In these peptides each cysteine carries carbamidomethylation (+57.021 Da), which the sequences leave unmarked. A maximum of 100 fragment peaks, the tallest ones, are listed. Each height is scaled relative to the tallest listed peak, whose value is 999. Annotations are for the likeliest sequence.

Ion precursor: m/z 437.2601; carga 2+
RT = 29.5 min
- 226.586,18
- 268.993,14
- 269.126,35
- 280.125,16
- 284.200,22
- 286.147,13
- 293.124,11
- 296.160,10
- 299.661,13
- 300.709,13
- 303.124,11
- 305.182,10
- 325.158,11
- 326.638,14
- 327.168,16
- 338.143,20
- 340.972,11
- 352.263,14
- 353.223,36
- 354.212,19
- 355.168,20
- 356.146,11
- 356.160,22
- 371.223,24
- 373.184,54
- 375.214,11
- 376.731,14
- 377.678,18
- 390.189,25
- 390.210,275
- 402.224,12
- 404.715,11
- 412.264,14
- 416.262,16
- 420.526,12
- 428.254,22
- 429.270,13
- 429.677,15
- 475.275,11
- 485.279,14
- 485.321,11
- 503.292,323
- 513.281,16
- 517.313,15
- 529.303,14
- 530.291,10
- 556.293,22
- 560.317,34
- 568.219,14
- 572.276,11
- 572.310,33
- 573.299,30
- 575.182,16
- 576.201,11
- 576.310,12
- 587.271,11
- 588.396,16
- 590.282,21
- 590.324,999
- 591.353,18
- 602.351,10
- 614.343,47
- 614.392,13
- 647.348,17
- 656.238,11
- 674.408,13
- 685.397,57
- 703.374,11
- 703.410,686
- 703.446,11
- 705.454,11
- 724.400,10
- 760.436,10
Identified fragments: 590.32 [y5], 703.41 [y6], 503.29 [y4], 390.21 [y3], 685.40 [y6-H2O], 373.18 [y3-NH3], 353.22 [b4-H2O], 572.31 [y5-H2O], 573.30 [y5-NH3], 371.22 [b4], 284.20 [b3], 428.25 [p-H2O^2+], 485.28 [y4-H2O], 286.15 [y2-NH3]
Interpretation: GLLSISQR (0.98)
Molecular formula: C37H68N12O12
Precursor error: -2.7 ppm
Intensity explained: 74%
Cleavages seen: 4 of 7
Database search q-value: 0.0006
Source protein: FtsB-related septum formation initiator (ftsB, A0A0H3C891)
Protein's organism: Caulobacter vibrioides
Observed mass: 872.506 Da

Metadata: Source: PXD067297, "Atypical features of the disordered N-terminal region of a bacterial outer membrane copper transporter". organism=Caulobacter vibrioides NA1000. Conditions of this sample: strain: NA1000; medium: PYE. The protease here was trypsin. Measurements were performed with timsTOF Pro as the instrument.